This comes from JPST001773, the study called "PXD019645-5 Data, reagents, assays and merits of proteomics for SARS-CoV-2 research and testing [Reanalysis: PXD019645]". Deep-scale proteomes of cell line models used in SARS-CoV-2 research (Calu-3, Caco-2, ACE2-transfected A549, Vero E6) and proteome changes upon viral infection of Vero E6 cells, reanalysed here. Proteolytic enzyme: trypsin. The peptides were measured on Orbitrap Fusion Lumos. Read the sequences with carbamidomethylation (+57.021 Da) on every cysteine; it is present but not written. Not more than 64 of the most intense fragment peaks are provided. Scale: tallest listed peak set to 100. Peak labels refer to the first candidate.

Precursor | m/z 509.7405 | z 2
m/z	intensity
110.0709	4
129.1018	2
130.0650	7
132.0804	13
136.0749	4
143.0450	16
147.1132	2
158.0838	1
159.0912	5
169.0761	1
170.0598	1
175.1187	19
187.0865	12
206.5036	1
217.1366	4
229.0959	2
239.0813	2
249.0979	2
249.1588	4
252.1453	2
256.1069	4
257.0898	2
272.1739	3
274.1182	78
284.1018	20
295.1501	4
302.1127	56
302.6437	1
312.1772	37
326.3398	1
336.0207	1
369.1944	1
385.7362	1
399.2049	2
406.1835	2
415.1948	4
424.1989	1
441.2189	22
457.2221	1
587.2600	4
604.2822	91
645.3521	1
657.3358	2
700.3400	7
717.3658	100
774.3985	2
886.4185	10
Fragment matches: 175.1187 = y1+ +R | 312.1772 = y2+ +H | 441.2189 = y3+ +E | 604.2822 = y4+ +Y | 302.6437 = y4++ | 717.3658 = y5+ +L | 302.1127 = b2+ +DW | 415.1948 = b3+ +L | 295.1501 = y2-NH3+ | 587.2600 = y4-NH3+ | 700.3400 = y5-NH3+ | 886.4185 = y6-NH3+ | 284.1018 = b2-H2O+ | 274.1182 = a2+ | 110.0709 = immonium H | 136.0749 = immonium Y | 159.0912 = immonium W
Assignment: DWLYEHR [high]
Elemental formula: C47H63N13O13
Precursor error: -0.4 ppm
Matched intensity: 83%
Bond coverage: 5 of 6
Order not fixed by the main ion series: D1-W2